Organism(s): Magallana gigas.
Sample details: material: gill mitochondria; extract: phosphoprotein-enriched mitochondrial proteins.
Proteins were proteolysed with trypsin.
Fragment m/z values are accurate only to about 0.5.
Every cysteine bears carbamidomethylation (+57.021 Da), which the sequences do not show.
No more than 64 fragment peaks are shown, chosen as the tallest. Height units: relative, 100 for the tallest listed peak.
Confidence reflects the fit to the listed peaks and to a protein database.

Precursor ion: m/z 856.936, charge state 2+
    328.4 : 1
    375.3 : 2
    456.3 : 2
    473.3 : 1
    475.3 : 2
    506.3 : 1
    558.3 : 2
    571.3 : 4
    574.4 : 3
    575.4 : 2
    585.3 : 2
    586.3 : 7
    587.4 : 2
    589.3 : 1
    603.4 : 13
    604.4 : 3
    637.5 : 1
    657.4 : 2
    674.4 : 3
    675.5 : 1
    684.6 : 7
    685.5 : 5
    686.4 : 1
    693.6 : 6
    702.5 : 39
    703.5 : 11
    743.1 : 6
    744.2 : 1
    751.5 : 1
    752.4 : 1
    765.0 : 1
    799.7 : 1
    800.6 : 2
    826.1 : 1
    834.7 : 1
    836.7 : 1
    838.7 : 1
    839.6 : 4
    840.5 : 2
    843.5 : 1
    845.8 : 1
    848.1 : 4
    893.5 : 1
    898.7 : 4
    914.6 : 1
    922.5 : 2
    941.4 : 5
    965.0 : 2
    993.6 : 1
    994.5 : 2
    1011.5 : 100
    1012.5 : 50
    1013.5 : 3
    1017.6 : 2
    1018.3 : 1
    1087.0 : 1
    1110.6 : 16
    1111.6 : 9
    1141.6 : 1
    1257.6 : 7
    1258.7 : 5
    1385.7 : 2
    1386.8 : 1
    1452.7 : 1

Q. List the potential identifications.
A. DIVQFVPYNDFLSR
Confidence: 99%

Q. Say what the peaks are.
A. y(3) at 375.3, y(8) at 1011.5, y(9) at 1110.6, y(10) at 1257.6, y(11)(2+) at 693.6, y(12)(2+) at 743.1, b(5) at 603.4, b(6) at 702.5, b(5)-NH3 at 586.3, a(6) at 674.4, prec-H2O(2+) at 848.1, b(5)-NH3 M+1 at 587.4, b(5) M+1 at 604.4, b(6) M+1 at 703.5, y(8) M+1 at 1012.5, y(9) M+1 at 1111.6, y(10) M+1 at 1258.7